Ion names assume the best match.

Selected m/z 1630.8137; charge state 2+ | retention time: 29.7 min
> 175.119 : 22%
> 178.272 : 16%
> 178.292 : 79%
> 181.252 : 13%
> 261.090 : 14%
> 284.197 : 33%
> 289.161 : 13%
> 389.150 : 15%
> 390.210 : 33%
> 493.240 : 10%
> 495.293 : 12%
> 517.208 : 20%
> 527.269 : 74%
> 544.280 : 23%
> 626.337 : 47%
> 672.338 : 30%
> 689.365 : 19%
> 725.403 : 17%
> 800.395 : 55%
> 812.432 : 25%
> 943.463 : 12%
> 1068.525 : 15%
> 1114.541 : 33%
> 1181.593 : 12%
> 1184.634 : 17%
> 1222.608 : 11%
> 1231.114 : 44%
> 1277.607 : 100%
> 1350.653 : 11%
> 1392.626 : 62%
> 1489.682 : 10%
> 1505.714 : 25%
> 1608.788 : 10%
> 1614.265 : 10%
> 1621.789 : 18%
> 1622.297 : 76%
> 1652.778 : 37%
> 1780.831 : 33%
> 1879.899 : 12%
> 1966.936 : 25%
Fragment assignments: 175.119 is y1, 289.161 is y2, 390.210 is y3, 527.269 is y4, 626.337 is y5, 725.403 is y6, 812.432 is y7, 943.463 is y8, 1114.541 is y10, 1277.607 is y11, 1392.626 is y12, 1505.714 is y13, 1652.778 is y14, 1780.831 is y15, 1879.899 is y16, 1966.936 is y17, 1231.114 is y22++, 284.197 is b3, 544.280 is b5, 672.338 is b6, 800.395 is b7, 1068.525 is b10, 1181.593 is b11, 1222.608 is y22-NH3++, 1350.653 is y24-NH3++, 1621.789 is parent-H2O++, 1622.297 is parent-NH3++, 261.090 is ME internal, 389.150 is MEQ internal, 495.293 is PNGLL internal, 517.208 is MEQQ internal
First choice: ALVMEQQPNGLLSVQFIDYGNMSVVHTNR, probability 99%
Elemental formula: C142H226N40O44S2
Monoisotopic mass: 3259.6118 Da
Mass error: +0.3 ppm
Protein match: Tudor domain-containing protein 6 (Tdrd6, P61407)
Species: Mus musculus
Order taken from the database: A1-V3, M4-E5, P8-G10, G20-N21

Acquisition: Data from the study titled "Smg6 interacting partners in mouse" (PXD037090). Species of origin: Mus musculus. Conditions of this sample: material: chromatoid body from testis; genotype: control (Smg6 floxed, Ngn3-Cre negative); extract: DDX4 immunoprecipitation (chromatoid body isolation). Digested with trypsin. MS2 spectra: HCD, acquired on LTQ Orbitrap Elite.